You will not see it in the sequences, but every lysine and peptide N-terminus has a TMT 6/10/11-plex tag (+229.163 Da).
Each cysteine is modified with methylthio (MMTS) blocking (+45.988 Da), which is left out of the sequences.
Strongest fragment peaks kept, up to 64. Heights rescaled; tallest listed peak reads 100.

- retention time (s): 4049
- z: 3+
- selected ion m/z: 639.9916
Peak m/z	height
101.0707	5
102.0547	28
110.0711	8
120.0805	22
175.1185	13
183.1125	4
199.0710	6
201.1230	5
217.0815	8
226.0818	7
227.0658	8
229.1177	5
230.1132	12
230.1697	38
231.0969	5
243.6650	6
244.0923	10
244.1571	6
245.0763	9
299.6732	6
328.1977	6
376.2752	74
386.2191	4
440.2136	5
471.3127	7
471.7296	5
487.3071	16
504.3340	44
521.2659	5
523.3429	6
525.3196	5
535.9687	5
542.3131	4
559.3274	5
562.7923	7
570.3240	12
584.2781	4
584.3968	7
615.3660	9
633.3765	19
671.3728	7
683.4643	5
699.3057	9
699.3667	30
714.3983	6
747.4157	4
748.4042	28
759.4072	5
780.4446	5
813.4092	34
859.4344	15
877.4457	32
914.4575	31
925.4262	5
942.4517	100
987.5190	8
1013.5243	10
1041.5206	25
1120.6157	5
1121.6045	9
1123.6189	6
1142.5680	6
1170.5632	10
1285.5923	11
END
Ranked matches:
  LLVY(+79.97)ENEDEQK (95%)
Mods: phosphorylation on Y4; Elemental formula: C76[13C]8H135N16[15N]2O30P; Explained intensity: 43%; Bond coverage: 5 of 10; Cleavage: one end was not made by the enzyme; Residues the ladder does not order: L1-N6
Identified fragments: 376.2752 y1 | 504.3340 y2 | 633.3765 y3 | 748.4042 y4 | 877.4457 y5 | 1041.5206 b6 | 1170.5632 b7 | 1285.5923 b8 | 487.3071 y2-NH3 | 244.1571 y2-NH3(2+) | 615.3660 y3-H2O | 859.4344 y5-H2O | 1013.5243 a6 | 1142.5680 a7 | 101.0707 Imm-Q | 102.0547 Imm-E | 230.1697 intact tag

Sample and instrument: organism=Mus musculus. Proteolytic enzyme: trypsin. What were the spectra measured on? Orbitrap Fusion Lumos.